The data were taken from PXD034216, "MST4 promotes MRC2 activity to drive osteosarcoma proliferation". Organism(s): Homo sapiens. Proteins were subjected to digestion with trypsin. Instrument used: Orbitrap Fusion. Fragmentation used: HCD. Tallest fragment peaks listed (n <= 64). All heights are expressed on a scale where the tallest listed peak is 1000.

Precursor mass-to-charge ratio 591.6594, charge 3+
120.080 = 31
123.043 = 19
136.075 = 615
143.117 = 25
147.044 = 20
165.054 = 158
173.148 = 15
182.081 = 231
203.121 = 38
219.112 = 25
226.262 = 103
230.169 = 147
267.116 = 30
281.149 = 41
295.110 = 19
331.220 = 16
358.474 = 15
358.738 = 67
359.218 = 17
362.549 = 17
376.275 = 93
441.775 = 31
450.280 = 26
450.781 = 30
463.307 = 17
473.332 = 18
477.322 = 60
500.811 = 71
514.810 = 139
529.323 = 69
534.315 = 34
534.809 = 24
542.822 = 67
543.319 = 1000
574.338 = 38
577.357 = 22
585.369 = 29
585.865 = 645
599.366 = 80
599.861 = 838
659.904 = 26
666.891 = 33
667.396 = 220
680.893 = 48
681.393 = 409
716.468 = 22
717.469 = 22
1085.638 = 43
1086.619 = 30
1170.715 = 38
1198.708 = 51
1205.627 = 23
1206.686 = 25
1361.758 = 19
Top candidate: [+229.1629]-EK[+229.1629]PSQGIYMVY 99%
Modified residues: a TMT 6/10/11-plex tag on the N-terminus and a TMT 6/10/11-plex tag on K2
Calculated mass: 1771.9584 Da
Precursor mass error: -1.2 ppm
Cleavages seen: 8 of 10
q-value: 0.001
Protein match: PHD finger protein 6 (PHF6, Q8IWS0)
Taxon: Homo sapiens
Labelled peaks: {"543.319": "b6^2", "599.861": "b7^2", "136.075": "immonium Y", "681.393": "b8^2", "182.081": "y1", "230.169": "tag ion", "514.810": "b5^2", "358.738": "b2^2", "1198.708": "b7", "1085.638": "b6", "281.149": "y2", "1170.715": "a7", "534.315": "b6-H2O^2", "441.775": "b4-H2O^2", "267.116": "int(YM-CO)", "450.781": "b4^2", "534.809": "b6-NH3^2", "716.468": "b2", "295.110": "int(YM)", "331.220": "a1"}